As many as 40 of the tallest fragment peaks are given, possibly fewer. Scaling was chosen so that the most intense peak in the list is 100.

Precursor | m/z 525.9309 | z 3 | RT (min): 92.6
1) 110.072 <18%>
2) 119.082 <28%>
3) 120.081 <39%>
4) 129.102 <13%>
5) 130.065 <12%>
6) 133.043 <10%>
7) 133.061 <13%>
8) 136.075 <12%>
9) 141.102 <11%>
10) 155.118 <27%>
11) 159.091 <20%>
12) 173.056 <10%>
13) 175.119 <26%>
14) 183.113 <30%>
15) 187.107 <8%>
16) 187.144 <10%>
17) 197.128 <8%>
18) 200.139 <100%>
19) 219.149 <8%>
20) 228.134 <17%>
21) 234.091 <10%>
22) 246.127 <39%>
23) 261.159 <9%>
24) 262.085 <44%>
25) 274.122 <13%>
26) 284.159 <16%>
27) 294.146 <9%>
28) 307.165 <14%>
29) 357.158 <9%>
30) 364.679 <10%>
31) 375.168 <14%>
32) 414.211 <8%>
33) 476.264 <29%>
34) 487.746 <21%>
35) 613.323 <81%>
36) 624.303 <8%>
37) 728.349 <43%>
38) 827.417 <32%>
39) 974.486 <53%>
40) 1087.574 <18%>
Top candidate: NLTC(cam)IFVDHGMLR - 0.99
Formula: C68H110N20O19S2; Calculated mass: 1574.7698 Da; Error: +0.7 ppm; Share of listed intensity explained: 74%; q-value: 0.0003; Order taken from the database: N1-L2, G10-L12
Annotation:
110.072,imm H
120.081,imm F
133.043,imm C(cam)
175.119,y1
200.139,a2
228.134,b2
234.091,int(TC(cam)-28)
246.127,int(C(cam)I-28)
261.159,int(IF)
262.085,int(TC(cam))
274.122,int(C(cam)I)
307.165,y5^2
357.158,int(LTC(cam)-18)
364.679,y6^2
375.168,int(LTC(cam))
414.211,y7^2
476.264,y4
487.746,y8^2
613.323,y5
624.303,y10^2
728.349,y6
827.417,y7
974.486,y8
1087.574,y9

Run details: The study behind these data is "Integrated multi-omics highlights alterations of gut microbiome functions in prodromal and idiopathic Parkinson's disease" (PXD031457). Sample details: organism: human gut metagenome; material: feces. Peptides were produced with trypsin as the protease. Instrument | Q Exactive HF.